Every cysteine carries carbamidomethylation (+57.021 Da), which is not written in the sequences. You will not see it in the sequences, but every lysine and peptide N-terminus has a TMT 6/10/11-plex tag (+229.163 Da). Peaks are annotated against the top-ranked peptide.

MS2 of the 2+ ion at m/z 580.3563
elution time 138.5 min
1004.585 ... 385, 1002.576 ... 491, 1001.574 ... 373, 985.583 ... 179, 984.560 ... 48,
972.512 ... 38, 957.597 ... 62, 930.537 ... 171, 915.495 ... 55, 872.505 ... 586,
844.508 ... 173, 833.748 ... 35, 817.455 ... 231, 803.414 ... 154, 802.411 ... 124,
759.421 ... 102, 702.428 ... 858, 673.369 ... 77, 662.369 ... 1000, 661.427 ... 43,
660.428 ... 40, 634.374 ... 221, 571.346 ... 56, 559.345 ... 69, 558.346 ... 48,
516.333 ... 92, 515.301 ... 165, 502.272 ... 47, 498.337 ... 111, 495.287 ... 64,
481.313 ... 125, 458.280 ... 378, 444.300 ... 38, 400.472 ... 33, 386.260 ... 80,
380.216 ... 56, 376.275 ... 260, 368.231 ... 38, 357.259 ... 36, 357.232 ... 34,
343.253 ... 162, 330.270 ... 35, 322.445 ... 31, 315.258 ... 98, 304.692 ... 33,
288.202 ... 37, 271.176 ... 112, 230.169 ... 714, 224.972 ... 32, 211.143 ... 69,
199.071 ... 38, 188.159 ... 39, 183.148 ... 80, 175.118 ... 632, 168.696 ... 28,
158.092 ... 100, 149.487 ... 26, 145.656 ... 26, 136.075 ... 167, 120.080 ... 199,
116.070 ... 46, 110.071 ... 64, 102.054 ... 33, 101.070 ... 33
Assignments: 175.12 is y1, 288.20 is y2, 498.34 is y4, 702.43 is y6, 817.46 is y7, 343.25 is b1, 458.28 is b2, 515.30 is b3, 662.37 is b4, 759.42 is b5, 872.51 is b6, 985.58 is b7, 158.09 is y1-NH3, 271.18 is y2-NH3, 481.31 is y4-NH3, 315.26 is a1, 634.37 is a4, 844.51 is a6, 957.60 is a7, 571.35 is parent-H2O++, 183.15 is int. PL-CO, 211.14 is int. PL, 120.08 is immonium F, 230.17 is cleaved tag
Sequences that fit:
1. LDGFPLLR - 99%
PTMs: only the fixed ones
Chemical formula: C52[13C]4H91N12[15N]O13
Mass error: +1.4 ppm
Explained intensity: 64%
Cleavages seen: 7 of 7
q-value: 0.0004
Protein match: U2A'/phosphoprotein 32 family A C-terminal domain-containing protein (SNRPA1, A0ABI7WF99)
Protein positions: 57-64
Precursor neutral mass: 1158.698 Da

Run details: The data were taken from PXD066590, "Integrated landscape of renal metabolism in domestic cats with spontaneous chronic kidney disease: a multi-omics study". The specimen is from Felis catus. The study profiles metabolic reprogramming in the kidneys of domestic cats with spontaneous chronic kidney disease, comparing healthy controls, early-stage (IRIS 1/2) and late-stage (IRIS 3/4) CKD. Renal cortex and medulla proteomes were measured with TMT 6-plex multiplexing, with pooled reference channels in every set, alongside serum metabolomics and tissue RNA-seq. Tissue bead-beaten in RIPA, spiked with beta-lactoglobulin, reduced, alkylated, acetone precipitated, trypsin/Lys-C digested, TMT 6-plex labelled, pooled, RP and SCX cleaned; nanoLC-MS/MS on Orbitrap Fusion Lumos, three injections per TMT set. Conditions of this sample: material: kidney cortex. Protein digestion was performed with trypsin. The spectra were recorded on Orbitrap Fusion Lumos.